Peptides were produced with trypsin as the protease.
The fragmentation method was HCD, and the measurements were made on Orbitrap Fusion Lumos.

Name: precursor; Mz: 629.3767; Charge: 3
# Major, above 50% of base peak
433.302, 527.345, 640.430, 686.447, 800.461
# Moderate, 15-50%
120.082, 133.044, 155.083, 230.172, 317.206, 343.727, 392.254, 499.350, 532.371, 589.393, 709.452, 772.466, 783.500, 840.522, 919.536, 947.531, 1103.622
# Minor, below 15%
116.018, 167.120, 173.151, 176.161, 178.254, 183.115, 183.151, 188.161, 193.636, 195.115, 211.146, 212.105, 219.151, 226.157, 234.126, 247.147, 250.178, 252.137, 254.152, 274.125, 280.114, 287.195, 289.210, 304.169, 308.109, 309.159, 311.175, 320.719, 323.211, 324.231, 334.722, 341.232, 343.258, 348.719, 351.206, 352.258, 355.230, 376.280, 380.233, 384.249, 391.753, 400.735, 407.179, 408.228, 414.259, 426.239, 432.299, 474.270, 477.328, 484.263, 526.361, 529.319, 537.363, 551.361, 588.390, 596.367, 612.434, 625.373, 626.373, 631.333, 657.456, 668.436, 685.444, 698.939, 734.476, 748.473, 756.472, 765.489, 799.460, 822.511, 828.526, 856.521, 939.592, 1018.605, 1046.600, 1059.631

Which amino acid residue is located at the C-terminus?
Lysine (K)

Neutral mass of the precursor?
1885.108 Da, found by subtracting 1.00728 from the m/z and multiplying the difference by 3.

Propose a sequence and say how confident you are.
[+229.1629]-SPIIC[+57.0215]FVGPPGVGK[+229.1629]
P(correct): 99%

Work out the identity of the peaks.
  120.08 immonium F
  133.04 immonium C(cam)
  155.08 internal-GP
  167.12 internal-PP-CO
  183.15 internal-PI-CO
  195.12 internal-PP
  211.15 internal-PI
  219.15 internal-FV-CO
  230.17 tag ion
  247.15 internal-FV
  252.14 internal-GPP
  254.15 internal-VGP
  274.13 internal-IC[+57.0215]
  280.11 internal-C[+57.0215]F-CO
  289.21 a1
  304.17 internal-FVG
  308.11 internal-C[+57.0215]F
  309.16 internal-GPPG
  311.18 internal-PGVG
  317.21 b1
  324.23 internal-PII
  343.73 y5(2+)
  351.21 internal-VGPP
  376.28 y1
  392.25 y6(2+)
  407.18 internal-C[+57.0215]FV
  408.23 internal-PPGVG
  414.26 b2
  433.30 y2
  484.26 internal-PIIC[+57.0215]
  499.35 a3
  527.35 b3
  532.37 y3
  589.39 y4
  612.43 a4
  631.33 internal-PIIC[+57.0215]F
  640.43 b4
  686.45 y5
  772.47 a5
  783.50 y6
  800.46 b5
  840.52 y7
  919.54 a6
  939.59 y8
  947.53 b6
  1018.61 a7
  1046.60 b7
  1103.62 b8